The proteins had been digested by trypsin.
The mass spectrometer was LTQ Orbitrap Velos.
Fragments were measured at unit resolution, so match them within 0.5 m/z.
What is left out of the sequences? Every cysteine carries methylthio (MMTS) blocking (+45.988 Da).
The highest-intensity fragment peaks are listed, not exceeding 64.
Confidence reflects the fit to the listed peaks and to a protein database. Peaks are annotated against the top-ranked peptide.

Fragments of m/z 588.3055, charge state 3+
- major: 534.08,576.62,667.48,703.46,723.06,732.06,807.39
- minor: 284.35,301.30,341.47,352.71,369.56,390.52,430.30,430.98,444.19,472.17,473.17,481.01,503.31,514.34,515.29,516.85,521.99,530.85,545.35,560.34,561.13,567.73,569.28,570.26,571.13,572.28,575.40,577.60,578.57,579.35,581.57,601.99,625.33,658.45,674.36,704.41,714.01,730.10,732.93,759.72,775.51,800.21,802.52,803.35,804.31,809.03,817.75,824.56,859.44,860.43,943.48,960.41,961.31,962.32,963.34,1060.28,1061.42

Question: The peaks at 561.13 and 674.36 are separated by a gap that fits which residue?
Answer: Observed difference: 113.23. Matching residue: leucine or isoleucine (L/I). Residue mass: 113.08.

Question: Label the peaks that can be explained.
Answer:
503.31  y(4)
703.46  y(6) +IS
352.71  y(6)++
802.52  y(7) +V
859.44  y(8) +G
481.01  y(9)++ +T
545.35  y(10)++ +E
601.99  y(11)++ +I
667.48  y(12)++ +M
732.06  y(13)++ +E
534.08  y(14)+++ +H
301.30  b(2) +YH
561.13  b(4) +EM
674.36  b(5) +I
803.35  b(6) +E
961.31  b(8) +TG
1060.28  b(9) +V
530.85  b(9)++
809.03  b(14)++
723.06  y(13)-H2O++
578.57  b(10)-H2O++
430.30  y(8)++ or b(3)
704.41  y(6) isotope
804.31  b(6) isotope
860.43  y(8) isotope
962.32  b(8) isotope
1061.42  b(9) isotope

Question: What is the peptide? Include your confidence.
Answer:
1. YHEMIETGVISLKDK | high